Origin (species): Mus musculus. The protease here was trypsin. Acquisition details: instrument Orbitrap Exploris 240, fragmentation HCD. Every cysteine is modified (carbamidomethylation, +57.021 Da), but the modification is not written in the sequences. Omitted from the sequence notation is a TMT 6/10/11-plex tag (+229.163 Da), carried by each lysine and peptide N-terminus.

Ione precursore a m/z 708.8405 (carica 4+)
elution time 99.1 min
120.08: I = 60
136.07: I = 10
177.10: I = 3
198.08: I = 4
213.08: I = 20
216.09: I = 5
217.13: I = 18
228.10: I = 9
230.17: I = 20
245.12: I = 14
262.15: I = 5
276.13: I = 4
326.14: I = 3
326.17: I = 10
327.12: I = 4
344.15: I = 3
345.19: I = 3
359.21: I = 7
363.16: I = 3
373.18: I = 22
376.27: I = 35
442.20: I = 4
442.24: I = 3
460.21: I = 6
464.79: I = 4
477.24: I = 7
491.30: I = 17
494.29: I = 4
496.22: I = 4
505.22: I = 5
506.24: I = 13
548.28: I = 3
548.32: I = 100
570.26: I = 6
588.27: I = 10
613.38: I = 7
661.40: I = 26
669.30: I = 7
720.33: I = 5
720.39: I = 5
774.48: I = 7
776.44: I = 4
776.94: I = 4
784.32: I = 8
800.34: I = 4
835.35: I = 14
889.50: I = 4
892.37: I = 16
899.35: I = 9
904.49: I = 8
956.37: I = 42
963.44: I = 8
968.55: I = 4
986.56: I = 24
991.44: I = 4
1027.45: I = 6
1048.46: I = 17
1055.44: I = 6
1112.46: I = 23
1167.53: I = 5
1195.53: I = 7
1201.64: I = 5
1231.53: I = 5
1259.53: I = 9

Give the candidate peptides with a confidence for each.
EM(ox)YDDGVGFPFQSQPDLIGDK 0.99

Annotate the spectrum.
ion	m/z
immonium F	120.08
immonium Y	136.07
internal QS-H2O	198.08
internal PD	213.08
internal QS	216.09
internal FP-CO	217.13
tag ion	230.17
internal FP	245.12
internal FQ	276.13
internal QSQ-H2O	326.14
internal PDL	326.17
internal QSQ	344.15
b1	359.21
internal FQS	363.16
internal PFQ	373.18
y1	376.27
b2-CH4SO	442.24
internal PFQS	460.21
y2	491.30
b2	506.24
y3	548.32
internal PFQSQ	588.27
y4	661.40
b3	669.30
b4-CH4SO	720.33
y5	774.48
b4	784.32
b5-CH4SO	835.35
y6	889.50
b6-CH4SO	892.37
b5	899.35
b6	956.37
y7-H2O	968.55
y7	986.56
b7-CH4SO	991.44
a7	1027.45
b8-CH4SO	1048.46
b7	1055.44
b8	1112.46
b9-CH4SO	1195.53
y9	1201.64
a9	1231.53
b9	1259.53